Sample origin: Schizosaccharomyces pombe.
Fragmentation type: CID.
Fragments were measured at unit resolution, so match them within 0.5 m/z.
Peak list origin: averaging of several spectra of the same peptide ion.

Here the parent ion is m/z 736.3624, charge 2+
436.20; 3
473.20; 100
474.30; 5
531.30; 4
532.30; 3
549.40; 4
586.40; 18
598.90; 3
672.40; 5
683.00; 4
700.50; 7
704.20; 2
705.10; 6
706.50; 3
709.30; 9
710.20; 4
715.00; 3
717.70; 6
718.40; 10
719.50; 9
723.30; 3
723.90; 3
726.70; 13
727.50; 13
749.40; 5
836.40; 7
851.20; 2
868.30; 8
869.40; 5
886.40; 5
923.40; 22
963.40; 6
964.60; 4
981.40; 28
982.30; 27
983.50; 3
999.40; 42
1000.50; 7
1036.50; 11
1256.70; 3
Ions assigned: 473.20 -> y4 | 586.40 -> y5 +I | 749.40 -> y6 +Y | 836.40 -> y7 +S | 923.40 -> y8 +S | 1036.50 -> y9 +I | 1256.70 -> y11 +GY | 436.20 -> b4 | 723.30 -> b7 +ISS | 886.40 -> b8 +Y | 999.40 -> b9 +I | 531.30 -> b5-H2O | 868.30 -> b8-H2O | 981.40 -> b9-H2O | 727.50 -> p-H2O^2+ | 474.30 -> y4 isotope | 1000.50 -> b9 isotope
Top hit: NTGYISSYIPSNR
Reliability: secure
Competing matches: none
PTMs: none | Elemental formula: C64H98N18O22 | Theoretical neutral mass: 1470.7103 Da | Matched intensity: 67% | Backbone bonds with an ion: 7 of 12 | Protein: Glucosidase 2 subunit beta (gtb1, Q9USH8)